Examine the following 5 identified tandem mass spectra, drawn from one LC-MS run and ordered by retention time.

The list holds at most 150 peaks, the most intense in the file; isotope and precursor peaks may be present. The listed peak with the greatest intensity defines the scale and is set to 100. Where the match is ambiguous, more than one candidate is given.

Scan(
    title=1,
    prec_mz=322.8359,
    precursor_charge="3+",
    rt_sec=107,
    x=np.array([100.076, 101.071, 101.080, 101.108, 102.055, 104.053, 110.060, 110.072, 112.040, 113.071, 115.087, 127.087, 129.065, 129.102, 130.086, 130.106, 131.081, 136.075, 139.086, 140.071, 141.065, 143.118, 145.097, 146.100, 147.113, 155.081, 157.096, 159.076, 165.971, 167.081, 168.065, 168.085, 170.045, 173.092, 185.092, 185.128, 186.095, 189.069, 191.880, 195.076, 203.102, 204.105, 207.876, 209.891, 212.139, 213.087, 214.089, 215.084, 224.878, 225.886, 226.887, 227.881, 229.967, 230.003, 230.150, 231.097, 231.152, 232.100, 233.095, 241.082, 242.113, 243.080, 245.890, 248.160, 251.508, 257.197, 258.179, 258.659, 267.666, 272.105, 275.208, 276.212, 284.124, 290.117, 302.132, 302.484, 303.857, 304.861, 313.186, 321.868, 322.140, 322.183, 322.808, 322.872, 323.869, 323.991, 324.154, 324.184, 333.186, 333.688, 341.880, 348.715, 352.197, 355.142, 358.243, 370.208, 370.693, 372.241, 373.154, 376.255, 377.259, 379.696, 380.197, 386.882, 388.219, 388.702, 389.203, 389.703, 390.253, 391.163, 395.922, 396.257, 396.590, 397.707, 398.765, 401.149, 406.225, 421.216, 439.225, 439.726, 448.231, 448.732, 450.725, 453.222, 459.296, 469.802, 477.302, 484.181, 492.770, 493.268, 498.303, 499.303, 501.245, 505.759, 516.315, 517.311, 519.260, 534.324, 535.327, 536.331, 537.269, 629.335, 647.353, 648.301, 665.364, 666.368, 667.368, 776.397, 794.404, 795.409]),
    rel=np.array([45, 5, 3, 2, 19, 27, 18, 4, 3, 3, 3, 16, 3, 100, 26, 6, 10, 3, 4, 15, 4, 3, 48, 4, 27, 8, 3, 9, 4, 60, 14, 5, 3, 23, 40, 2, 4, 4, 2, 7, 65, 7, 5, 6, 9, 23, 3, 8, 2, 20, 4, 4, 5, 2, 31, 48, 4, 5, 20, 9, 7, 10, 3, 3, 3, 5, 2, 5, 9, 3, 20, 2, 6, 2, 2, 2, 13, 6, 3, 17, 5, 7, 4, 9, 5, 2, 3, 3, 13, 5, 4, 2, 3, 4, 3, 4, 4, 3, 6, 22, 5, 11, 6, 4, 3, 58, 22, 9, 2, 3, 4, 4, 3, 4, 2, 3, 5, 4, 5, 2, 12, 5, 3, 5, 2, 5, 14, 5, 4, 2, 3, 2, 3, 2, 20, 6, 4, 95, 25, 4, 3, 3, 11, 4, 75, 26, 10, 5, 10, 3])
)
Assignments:
147.113  y1 +K
275.208  y2 +K
376.255  y3 +T
477.302  y4 +T
534.324  y5 +G
267.666  y5 2+
665.364  y6 +M
333.186  y6 2+
794.404  y7 +E
397.707  y7 2+
448.231  y8 2+ +T
173.092  b2 +AT
302.132  b3 +E
129.102  y1-H2O
130.086  y1-NH3
257.197  y2-H2O
258.179  y2-NH3
358.243  y3-H2O
459.296  y4-H2O
230.150  y4-H2O 2+
516.315  y5-H2O
258.659  y5-H2O 2+
647.353  y6-H2O
776.397  y7-H2O
388.702  y7-H2O 2+
439.225  y8-H2O 2+
155.081  b2-H2O
284.124  b3-H2O
145.097  a2
131.081  int GT-CO
141.065  int GT-H2O
159.076  int GT
185.092  int TT-H2O
189.069  int MG
203.102  int TT
213.087  int TE-H2O
231.097  int TE
272.105  int MGT-H2O
290.117  int MGT
388.219  int GTTK
391.163  int MGTT
101.108  imm K
102.055  imm E
104.053  imm M
130.106  y1-H2O M+1
146.100  a2 M+1
186.095  int TT-H2O M+1
204.105  int TT M+1
214.089  int TE-H2O M+1
232.100  int TE M+1
276.212  y2 M+1
333.688  y6 2+ M+1
377.259  y3 M+1
389.203  y7-H2O 2+ M+1
389.703  y7-H2O 2+ M+2
439.726  y8-H2O 2+ M+1
448.732  y8 2+ M+1
535.327  y5 M+1
536.331  y5 M+2
666.368  y6 M+1
667.368  y6 M+2
795.409  y7 M+1
Ranking:
- ATEMGTTKK	99%
Precursor mass error: +0.7 ppm | Source protein: Condensin complex subunit 2 (NCAPH, Q15003) | Observed mass: 965.486 Da

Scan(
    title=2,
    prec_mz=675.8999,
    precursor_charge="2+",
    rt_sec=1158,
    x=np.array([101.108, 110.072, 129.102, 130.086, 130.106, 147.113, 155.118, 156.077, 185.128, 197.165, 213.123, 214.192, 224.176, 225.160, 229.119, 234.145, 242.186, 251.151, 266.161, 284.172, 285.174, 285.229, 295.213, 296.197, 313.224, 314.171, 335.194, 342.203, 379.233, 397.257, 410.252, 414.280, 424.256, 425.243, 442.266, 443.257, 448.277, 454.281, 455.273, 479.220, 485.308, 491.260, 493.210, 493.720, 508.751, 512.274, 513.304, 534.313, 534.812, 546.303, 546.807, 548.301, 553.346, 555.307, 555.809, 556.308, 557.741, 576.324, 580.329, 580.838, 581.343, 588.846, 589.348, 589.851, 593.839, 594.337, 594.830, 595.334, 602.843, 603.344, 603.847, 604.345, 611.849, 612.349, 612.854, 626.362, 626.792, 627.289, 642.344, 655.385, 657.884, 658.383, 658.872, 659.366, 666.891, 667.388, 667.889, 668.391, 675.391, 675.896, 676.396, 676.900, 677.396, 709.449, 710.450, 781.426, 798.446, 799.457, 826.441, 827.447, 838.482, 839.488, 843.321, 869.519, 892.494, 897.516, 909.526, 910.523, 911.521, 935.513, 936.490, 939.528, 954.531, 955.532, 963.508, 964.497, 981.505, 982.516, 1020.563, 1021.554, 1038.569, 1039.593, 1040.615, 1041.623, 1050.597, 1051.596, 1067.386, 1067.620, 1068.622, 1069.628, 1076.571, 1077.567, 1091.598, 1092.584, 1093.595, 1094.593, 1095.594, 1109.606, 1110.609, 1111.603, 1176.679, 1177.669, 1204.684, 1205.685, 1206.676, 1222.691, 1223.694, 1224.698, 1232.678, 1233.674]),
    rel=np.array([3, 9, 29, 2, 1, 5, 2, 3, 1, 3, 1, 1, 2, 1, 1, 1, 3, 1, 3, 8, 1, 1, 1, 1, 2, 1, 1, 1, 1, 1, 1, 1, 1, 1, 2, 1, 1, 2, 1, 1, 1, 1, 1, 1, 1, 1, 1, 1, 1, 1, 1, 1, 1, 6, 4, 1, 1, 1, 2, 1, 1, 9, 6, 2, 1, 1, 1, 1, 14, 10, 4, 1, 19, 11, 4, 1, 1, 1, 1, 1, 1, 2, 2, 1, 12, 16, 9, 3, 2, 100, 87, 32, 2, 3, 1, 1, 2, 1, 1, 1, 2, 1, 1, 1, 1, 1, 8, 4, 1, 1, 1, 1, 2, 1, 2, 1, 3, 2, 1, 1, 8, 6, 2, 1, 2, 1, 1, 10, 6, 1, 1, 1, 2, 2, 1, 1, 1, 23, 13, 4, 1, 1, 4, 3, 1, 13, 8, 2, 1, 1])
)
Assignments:
147.113  y1 +K
284.172  y2 +H
397.257  y3 +L
454.281  y4 +G
553.346  y5 +V
709.449  y6 +R
838.482  y7 +E
909.526  y8 +A
1038.569  y9 +E
1109.606  y10 +A
555.307  y10 2+
1222.691  y11 +L
611.849  y11 2+
242.186  b2 +KL
313.224  b3 +A
442.266  b4 +E
513.304  b5 +A
642.344  b6 +E
798.446  b7 +R
897.516  b8 +V
954.531  b9 +G
1067.620  b10 +L
534.313  b10 2+
1204.684  b11 +H
602.843  b11 2+
129.102  y1-H2O
130.086  y1-NH3
266.161  y2-H2O
892.494  y8-NH3
1020.563  y9-H2O
1091.598  y10-H2O
1092.584  y10-NH3
546.303  y10-H2O 2+
224.176  b2-H2O
225.160  b2-NH3
295.213  b3-H2O
296.197  b3-NH3
424.256  b4-H2O
425.243  b4-NH3
781.426  b7-NH3
1050.597  b10-NH3
593.839  b11-H2O 2+
101.108  a1
214.192  a2
285.229  a3
485.308  a5
869.519  a8
1176.679  a11
666.891  prec-H2O 2+
667.388  prec-NH3 2+
675.896  prec 2+
185.128  int LA
251.151  int LH
314.171  int LAE
110.072  imm H
130.106  y1-H2O M+1
285.174  y2 M+1
534.812  b10 2+ M+1
546.807  y10-H2O 2+ M+1
555.809  y10 2+ M+1
556.308  y10 2+ M+2
594.337  b11-H2O 2+ M+1
603.344  b11 2+ M+1
603.847  b11 2+ M+2
604.345  b11 2+ M+3
612.349  y11 2+ M+1
612.854  y11 2+ M+2
667.889  prec-NH3 2+ M+1
668.391  prec-NH3 2+ M+2
676.396  prec 2+ M+1
676.900  prec 2+ M+2
710.450  y6 M+1
839.488  y7 M+1
910.523  y8 M+1
911.521  y8 M+2
955.532  b9 M+1
1051.596  b10-NH3 M+1
1068.622  b10 M+1
1069.628  b10 M+2
1093.595  y10-NH3 M+1
1110.609  y10 M+1
1111.603  y10 M+2
1205.685  b11 M+1
1223.694  y11 M+1
1224.698  y11 M+2
Ranking:
- KLAEAERVGLHK	99%
Precursor mass error: +5.4 ppm | Source protein: DNA topoisomerase 2-alpha (TOP2A, P11388) | Observed mass: 1349.785 Da

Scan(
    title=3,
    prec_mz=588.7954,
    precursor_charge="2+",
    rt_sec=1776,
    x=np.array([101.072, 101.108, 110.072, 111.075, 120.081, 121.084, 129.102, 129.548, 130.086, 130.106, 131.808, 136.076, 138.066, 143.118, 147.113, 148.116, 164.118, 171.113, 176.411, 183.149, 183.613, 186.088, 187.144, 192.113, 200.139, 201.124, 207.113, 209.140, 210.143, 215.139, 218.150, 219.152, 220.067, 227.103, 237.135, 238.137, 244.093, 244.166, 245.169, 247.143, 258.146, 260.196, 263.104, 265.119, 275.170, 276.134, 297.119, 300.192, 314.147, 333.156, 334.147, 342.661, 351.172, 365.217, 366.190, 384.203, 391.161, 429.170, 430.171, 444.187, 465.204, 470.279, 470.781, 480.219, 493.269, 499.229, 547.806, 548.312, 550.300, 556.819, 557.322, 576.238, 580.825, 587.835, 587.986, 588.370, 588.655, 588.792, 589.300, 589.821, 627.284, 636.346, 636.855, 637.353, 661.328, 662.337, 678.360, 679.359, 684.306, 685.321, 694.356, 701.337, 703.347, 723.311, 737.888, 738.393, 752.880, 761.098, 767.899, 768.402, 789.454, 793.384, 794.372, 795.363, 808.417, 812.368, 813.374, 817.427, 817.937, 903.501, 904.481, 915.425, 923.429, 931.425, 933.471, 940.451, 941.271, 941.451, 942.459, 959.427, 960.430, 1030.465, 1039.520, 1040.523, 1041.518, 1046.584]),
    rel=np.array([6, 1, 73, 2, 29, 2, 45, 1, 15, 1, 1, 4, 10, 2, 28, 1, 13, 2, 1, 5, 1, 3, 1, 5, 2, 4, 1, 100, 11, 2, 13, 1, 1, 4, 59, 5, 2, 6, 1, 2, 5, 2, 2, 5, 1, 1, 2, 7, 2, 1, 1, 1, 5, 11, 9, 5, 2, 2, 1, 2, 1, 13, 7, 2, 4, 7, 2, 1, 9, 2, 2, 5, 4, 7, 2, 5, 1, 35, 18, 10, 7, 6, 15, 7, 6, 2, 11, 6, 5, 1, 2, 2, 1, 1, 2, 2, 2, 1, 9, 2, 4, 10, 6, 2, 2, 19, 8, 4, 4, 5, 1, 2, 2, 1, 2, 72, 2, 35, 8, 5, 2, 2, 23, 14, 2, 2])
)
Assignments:
147.113  y1 +K
218.150  y2 +A
365.217  y3 +F
493.269  y4 +Q
550.300  y5 +G
678.360  y6 +Q
793.384  y7 +D
940.451  y8 +F
1039.520  y9 +V
237.135  b2 +HV
384.203  b3 +F
499.229  b4 +D
627.284  b5 +Q
314.147  b5 2+
684.306  b6 +G
342.661  b6 2+
812.368  b7 +Q
959.427  b8 +F
480.219  b8 2+
1030.465  b9 +A
129.102  y1-H2O
130.086  y1-NH3
200.139  y2-H2O
201.124  y2-NH3
661.328  y6-NH3
923.429  y8-NH3
366.190  b3-H2O
334.147  b6-NH3 2+
209.140  a2
588.792  prec 2+
186.088  int QG
244.093  int DQ
247.143  int VF
263.104  int FD
276.134  int QF
333.156  int GQF
391.161  int FDQ
429.170  int DQGQ
101.072  imm Q
101.108  imm K
110.072  imm H
120.081  imm F
111.075  imm H M+1
121.084  imm F M+1
130.106  y1-H2O M+1
148.116  y1 M+1
210.143  a2 M+1
219.152  y2 M+1
238.137  b2 M+1
589.300  prec 2+ M+1
662.337  y6-NH3 M+1
679.359  y6 M+1
813.374  b7 M+1
941.451  y8 M+1
942.459  y8 M+2
960.430  b8 M+1
1040.523  y9 M+1
1041.518  y9 M+2
Ranking:
- HVFDQGQFAK	99%
Precursor mass error: +3.3 ppm | Source protein: Heat shock factor protein 1 (HSF1, Q00613) | Observed mass: 1175.576 Da

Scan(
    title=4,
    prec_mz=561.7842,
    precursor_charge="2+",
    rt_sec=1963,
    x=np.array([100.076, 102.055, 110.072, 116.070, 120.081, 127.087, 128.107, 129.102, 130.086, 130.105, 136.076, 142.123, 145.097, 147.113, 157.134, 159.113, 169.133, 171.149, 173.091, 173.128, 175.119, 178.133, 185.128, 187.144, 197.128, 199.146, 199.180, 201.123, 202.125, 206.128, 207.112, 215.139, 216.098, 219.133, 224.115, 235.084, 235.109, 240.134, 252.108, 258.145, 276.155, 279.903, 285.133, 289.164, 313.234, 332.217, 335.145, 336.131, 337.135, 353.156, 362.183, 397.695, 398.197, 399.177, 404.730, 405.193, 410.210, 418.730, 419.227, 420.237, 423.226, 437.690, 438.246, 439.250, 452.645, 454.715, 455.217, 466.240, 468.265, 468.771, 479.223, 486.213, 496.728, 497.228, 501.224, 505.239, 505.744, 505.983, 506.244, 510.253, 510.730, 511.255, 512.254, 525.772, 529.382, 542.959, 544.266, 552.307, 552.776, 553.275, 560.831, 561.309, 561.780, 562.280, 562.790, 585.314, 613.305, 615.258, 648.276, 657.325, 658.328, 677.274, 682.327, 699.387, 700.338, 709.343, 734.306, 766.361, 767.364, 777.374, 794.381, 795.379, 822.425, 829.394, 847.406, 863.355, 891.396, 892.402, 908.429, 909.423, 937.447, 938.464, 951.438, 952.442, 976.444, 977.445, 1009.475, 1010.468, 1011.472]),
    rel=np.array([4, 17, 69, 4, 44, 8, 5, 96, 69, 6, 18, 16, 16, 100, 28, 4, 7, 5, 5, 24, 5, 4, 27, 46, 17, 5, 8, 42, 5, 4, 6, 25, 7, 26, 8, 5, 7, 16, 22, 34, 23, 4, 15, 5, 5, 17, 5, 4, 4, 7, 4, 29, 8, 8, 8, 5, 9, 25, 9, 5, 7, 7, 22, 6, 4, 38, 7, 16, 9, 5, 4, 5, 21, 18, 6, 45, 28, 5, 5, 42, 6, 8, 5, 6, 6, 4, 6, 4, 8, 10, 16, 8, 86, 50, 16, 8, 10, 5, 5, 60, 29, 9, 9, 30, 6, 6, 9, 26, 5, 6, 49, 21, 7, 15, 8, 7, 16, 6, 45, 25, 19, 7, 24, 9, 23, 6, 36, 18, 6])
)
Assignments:
147.113  y1 +K
276.155  y2 +E
423.226  y3 +F
510.253  y4 +S
657.325  y5 +F
794.381  y6 +H
397.695  y6 2+
908.429  y7 +N
454.715  y7 2+
1009.475  y8 +T
505.239  y8 2+
215.139  b2 +LT
466.240  b4 +NH
613.305  b5 +F
700.338  b6 +S
847.406  b7 +F
976.444  b8 +E
129.102  y1-H2O
130.086  y1-NH3
258.145  y2-H2O
891.396  y7-NH3
496.728  y8-NH3 2+
197.128  b2-H2O
682.327  b6-H2O
829.394  b7-H2O
187.144  a2
438.246  a4
585.314  a5
552.776  prec-H2O 2+
553.275  prec-NH3 2+
561.780  prec 2+
207.112  int FS-CO
216.098  int TN
224.115  int NH-CO
235.109  int FS
252.108  int NH
285.133  int HF
335.145  int TNH-H2O
353.156  int TNH
399.177  int NHF
102.055  imm E
110.072  imm H
120.081  imm F
130.105  y1-H2O M+1
398.197  y6 2+ M+1
439.250  a4 M+1
455.217  y7 2+ M+1
497.228  y8-NH3 2+ M+1
505.744  y8 2+ M+1
506.244  y8 2+ M+2
511.255  y4 M+1
512.254  y4 M+2
562.280  prec 2+ M+1
658.328  y5 M+1
795.379  y6 M+1
892.402  y7-NH3 M+1
977.445  b8 M+1
Ranking:
- LTNHFSFEK	99%
Precursor mass error: +2.9 ppm | Source protein: Trifunctional purine biosynthetic protein adenosine-3 (GART, P22102) | Observed mass: 1121.554 Da

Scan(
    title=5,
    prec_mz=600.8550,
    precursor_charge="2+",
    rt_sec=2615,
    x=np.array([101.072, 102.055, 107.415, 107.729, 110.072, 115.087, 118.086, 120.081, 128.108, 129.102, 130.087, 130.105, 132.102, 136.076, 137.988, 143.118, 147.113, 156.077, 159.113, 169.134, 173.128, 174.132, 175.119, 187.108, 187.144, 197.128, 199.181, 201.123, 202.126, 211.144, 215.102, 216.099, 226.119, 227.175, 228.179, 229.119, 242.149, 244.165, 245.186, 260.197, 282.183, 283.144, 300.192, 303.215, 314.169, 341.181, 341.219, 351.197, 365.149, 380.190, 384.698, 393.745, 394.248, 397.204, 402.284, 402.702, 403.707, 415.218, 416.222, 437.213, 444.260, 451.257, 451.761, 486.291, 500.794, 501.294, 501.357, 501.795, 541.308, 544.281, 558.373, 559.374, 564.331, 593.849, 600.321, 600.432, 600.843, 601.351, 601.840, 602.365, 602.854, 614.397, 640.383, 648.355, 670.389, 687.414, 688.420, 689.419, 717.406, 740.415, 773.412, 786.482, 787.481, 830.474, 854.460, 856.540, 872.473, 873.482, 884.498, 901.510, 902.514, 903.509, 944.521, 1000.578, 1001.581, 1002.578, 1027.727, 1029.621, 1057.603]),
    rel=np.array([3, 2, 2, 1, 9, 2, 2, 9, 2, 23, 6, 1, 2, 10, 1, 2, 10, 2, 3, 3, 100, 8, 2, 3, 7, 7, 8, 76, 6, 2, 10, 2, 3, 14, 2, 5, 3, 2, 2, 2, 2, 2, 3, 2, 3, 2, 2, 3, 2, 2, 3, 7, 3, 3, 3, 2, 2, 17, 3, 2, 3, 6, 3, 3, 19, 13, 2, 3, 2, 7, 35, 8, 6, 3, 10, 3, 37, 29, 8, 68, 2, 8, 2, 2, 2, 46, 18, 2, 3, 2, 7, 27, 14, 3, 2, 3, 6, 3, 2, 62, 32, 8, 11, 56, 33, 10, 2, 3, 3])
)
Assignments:
147.113  y1 +K
303.215  y2 +R
402.284  y3 +V
558.373  y5 +GV
687.414  y6 +E
786.482  y7 +V
393.745  y7 2+
901.510  y8 +D
451.257  y8 2+
1000.578  y9 +V
500.794  y9 2+
201.123  b2 +SI
300.192  b3 +V
415.218  b4 +D
129.102  y1-H2O
130.087  y1-NH3
670.389  y6-NH3
282.183  b3-H2O
397.204  b4-H2O
173.128  a2
187.108  int VD-CO
215.102  int VD
229.119  int VE
314.169  int VDV
102.055  imm E
130.105  y1-H2O M+1
174.132  a2 M+1
202.126  b2 M+1
394.248  y7 2+ M+1
416.222  b4 M+1
451.761  y8 2+ M+1
501.294  y9 2+ M+1
501.795  y9 2+ M+2
559.374  y5 M+1
688.420  y6 M+1
689.419  y6 M+2
787.481  y7 M+1
902.514  y8 M+1
1001.581  y9 M+1
1002.578  y9 M+2
Ranking:
- SIVDVEGVVRK	99%
Precursor mass error: +6.7 ppm | Source protein: Aspartate--tRNA ligase, cytoplasmic (DARS1, P14868) | Observed mass: 1199.695 Da

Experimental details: Origin (species): Homo sapiens. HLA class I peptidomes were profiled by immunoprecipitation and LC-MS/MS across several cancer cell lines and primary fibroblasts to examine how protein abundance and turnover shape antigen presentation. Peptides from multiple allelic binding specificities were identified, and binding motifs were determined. The sample: strain: SUP-B15; material: cells; extract: HLA class I bound peptides (immunoprecipitation); method: Q Exactive. Which fragmentation method? HCD.